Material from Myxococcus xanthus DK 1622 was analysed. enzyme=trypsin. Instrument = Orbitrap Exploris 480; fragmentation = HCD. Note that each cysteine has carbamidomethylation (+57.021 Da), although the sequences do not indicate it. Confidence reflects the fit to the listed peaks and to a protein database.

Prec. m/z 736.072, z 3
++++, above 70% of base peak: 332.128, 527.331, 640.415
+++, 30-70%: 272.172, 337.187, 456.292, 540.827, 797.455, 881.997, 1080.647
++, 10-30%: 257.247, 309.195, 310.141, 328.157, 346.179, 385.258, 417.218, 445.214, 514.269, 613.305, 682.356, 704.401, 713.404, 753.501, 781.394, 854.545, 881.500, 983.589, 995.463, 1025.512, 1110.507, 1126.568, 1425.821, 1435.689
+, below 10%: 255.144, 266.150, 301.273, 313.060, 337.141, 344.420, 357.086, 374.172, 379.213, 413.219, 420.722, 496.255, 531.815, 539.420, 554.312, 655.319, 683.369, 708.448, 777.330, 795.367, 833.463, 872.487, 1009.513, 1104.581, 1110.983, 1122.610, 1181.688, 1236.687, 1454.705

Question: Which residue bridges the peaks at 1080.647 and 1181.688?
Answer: The spacing comes out at 101.041. That corresponds to threonine (T), residue mass 101.048.

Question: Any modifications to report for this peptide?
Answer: Nope.

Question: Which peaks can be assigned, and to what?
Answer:
ion	m/z
y(2) +PR	272.172
y(3) +I	385.258
y(4) +A	456.292
y(5) +A	527.331
y(6) +L	640.415
y(7) +L	753.501
y(8) +T	854.545
y(9) +E	983.589
y(10) +P	1080.647
y(10)^2+	540.827
y(11) +T	1181.688
y(13) +PF	1425.821
y(13)^2+	713.404
y(15)^2+ +PA	797.455
y(17)^2+ +PA	881.500
b(3) +AME	332.128
b(4) +L	445.214
b(6) +PA	613.305
b(8) +PA	781.394
b(10) +PF	1025.512
b(11) +T	1126.568
y(2)-NH3	255.144
y(10)-H2O^2+	531.815
y(13)-H2O^2+	704.401
y(17)-H2O^2+	872.487
b(14)-H2O	1435.689
a(4)	417.218
internal PAP	266.150
internal PAPA	337.187
internal PFT	346.179
internal MEL	374.172
internal PAPF	413.219
internal PAPFT	514.269
y(17)^2+ isotope	881.997

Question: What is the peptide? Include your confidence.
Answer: AMELPAPAPFTPETLLAAIPR 0.99